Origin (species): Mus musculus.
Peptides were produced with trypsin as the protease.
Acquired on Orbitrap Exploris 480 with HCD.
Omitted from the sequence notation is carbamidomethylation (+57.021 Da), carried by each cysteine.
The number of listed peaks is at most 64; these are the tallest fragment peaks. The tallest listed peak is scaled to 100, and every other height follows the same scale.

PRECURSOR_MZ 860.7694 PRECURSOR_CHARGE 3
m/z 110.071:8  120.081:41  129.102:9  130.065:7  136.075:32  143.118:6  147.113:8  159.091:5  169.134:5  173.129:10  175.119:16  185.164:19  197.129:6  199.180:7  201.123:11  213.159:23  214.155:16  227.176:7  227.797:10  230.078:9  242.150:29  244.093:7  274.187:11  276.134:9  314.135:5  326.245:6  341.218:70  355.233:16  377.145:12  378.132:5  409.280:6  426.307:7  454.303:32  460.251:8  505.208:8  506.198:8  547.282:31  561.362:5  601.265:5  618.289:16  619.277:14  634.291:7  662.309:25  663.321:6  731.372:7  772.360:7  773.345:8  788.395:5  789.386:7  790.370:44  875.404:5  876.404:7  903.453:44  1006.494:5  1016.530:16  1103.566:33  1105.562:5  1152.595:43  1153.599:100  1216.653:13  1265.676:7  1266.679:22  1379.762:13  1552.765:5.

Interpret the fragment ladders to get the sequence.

Since the precursor at m/z 860.7694 has charge 3+, its neutral mass is 2579.286 Da.

Here is the y series, read from the C-terminus and starting from water plus a proton (19.018):
y1 175.119: +156.101 = R
y2 274.187: +99.068 = V
y 460.251: +186.064 = tentatively W, or A + D, or E + G, order unknown
y 547.282: +87.031 = S
y 662.309: +115.027 = D
y 790.370: +128.061 = Q
y 903.453: +113.083 = L/I
y 1016.530: +113.077 = L/I
y 1103.566: +87.036 = S
y 1216.653: +113.087 = L/I
From the last y ion to the whole peptide (MH+): 1363.64 = a gap, left open

For the b series, read from the N-terminus and start from a proton (1.007):
b2 230.078: +229.071 = tentatively D + N, order unknown
b3 377.145: +147.067 = F
b4 505.208: +128.063 = Q
b5 618.289: +113.081 = L/I
b6 731.372: +113.083 = L/I
b7 788.395: +57.023 = G

Between the cleavages of b 788.395 and y 1216.653, by the precursor mass: 576.25 = a gap, left open

Putting the steps together: <gap 229.071>FQLLG<gap 576.25>LSLLQDS<gap 186.064>VR. This is not a full sequence. Read L as L or I.

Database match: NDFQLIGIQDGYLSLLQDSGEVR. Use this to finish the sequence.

The gap of 229.071 is ND, calculated 229.070.
The gap of 576.25 is IQDGY, calculated 576.254.
The gap of 186.064 is GE, calculated 186.064.
Its calculated mass is 2579.287 Da, and the precursor gives 2579.286.

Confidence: near certain, 99%
Matched peaks: imm F at 120.081; imm Y at 136.075; y1 at 175.119; b2 at 230.078; y2 at 274.187; int. QLI at 355.233; b3 at 377.145; y4 at 460.251; b4 at 505.208; y5 at 547.282; b5-17 at 601.265; b5 at 618.289; y6 at 662.309; b6 at 731.372; y7-18 at 772.360; y7-17 at 773.345; b7 at 788.395; y7 at 790.370; y8 at 903.453; y9 at 1016.530; y10 at 1103.566; y11 at 1216.653
Looks chimeric with: VLQIIPESMFTSLLK/2 at m/z 859.99, with y1 at 147.113; b2 at 213.159; b3 at 341.218; b4 at 454.303; y5 at 561.362; y10 at 1152.595; y11 at 1265.676